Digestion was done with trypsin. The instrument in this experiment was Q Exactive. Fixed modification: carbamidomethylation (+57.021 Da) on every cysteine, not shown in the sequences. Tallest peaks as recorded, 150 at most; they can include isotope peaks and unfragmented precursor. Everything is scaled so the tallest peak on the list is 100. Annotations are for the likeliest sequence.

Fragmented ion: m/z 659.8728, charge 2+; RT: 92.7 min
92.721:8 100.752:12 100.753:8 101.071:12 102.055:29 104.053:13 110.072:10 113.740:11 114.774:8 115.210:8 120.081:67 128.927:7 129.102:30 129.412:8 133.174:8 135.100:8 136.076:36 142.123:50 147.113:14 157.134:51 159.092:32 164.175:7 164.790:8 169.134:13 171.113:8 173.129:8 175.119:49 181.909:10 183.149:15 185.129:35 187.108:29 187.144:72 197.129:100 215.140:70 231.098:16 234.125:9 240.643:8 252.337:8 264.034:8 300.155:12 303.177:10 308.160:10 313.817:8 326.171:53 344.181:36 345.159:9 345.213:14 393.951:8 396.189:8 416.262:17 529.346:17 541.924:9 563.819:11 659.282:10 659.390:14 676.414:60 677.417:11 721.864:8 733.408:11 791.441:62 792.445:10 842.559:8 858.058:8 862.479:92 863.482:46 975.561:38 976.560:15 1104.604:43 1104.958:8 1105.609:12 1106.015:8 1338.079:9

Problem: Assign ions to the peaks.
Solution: 175.119 = y1, 303.177 = y2, 416.262 = y3, 529.346 = y4, 676.414 = y5, 791.441 = y6, 862.479 = y7, 975.561 = y8, 1104.604 = y9, 215.140 = b2, 344.181 = b3, 197.129 = b2-H2O, 326.171 = b3-H2O, 187.144 = a2, 157.134 = int LA-CO, 185.129 = int LA, 231.098 = int TE, 300.155 = int LAD, 101.071 = Q immonium, 102.055 = E immonium, 120.081 = F immonium, 677.417 = y5 iso1, 792.445 = y6 iso1, 863.482 = y7 iso1, 976.560 = y8 iso1, 1105.609 = y9 iso1

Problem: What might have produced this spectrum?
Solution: LTELADFLLQR (near certain, 99%)

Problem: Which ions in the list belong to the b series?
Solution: b2 and b3.